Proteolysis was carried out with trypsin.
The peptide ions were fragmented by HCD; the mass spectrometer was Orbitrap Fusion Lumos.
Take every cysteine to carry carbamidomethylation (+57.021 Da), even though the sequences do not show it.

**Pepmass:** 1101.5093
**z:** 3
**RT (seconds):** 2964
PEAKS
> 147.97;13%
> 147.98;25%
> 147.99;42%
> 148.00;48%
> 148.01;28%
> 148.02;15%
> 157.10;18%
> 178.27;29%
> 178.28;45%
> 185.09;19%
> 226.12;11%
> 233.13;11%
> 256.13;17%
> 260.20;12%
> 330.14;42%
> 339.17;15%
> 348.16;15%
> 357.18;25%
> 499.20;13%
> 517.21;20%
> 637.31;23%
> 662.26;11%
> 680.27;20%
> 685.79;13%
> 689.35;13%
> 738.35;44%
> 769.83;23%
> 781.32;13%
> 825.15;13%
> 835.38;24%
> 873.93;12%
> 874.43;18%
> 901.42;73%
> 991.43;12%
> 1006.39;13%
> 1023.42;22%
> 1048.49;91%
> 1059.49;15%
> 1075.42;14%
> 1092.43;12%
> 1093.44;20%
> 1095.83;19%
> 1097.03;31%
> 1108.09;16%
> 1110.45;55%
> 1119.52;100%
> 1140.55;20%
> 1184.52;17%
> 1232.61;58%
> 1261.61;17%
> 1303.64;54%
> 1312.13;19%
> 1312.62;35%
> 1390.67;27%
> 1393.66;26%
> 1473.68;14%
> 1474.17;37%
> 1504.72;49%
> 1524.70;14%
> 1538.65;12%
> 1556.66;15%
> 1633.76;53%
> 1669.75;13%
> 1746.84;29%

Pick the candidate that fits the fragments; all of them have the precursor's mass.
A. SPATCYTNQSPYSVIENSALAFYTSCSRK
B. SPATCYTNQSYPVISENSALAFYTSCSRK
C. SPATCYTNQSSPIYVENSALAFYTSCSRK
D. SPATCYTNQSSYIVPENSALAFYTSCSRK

Candidate A.

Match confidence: near certain
Identified fragments: 637.31 -> y5 | 738.35 -> y6 +T | 901.42 -> y7 +Y | 1048.49 -> y8 +F | 1119.52 -> y9 +A | 1232.61 -> y10 +L | 1303.64 -> y11 +A | 1390.67 -> y12 +S | 1504.72 -> y13 +N | 1633.76 -> y14 +E | 1746.84 -> y15 +I | 873.93 -> y15^2 | 1097.03 -> y19^2 | 1140.55 -> y20^2 +S | 1261.61 -> y22^2 +NQ | 1312.13 -> y23^2 +T | 1393.66 -> y24^2 +Y | 1473.68 -> y25^2 +C | 185.09 -> b2 +SP | 256.13 -> b3 +A | 357.18 -> b4 +T | 517.21 -> b5 +C | 680.27 -> b6 +Y | 781.32 -> b7 +T | 1023.42 -> b9 +NQ | 1110.45 -> b10 +S | 1556.66 -> b14 | 1669.75 -> b15 +I | 339.17 -> b4-18 | 499.20 -> b5-18 | 662.26 -> b6-18 | 1006.39 -> b9-17 | 1092.43 -> b10-18 | 1538.65 -> b14-18 | 157.10 -> a2 | 1095.83 -> precursor-17^3 | 330.14 -> int. SPY-18 | 348.16 -> int. SPY | 689.35 -> int. PYSVIE | 874.43 -> y15^2 iso1 | 1312.62 -> y23^2 iso1 | 1474.17 -> y25^2 iso1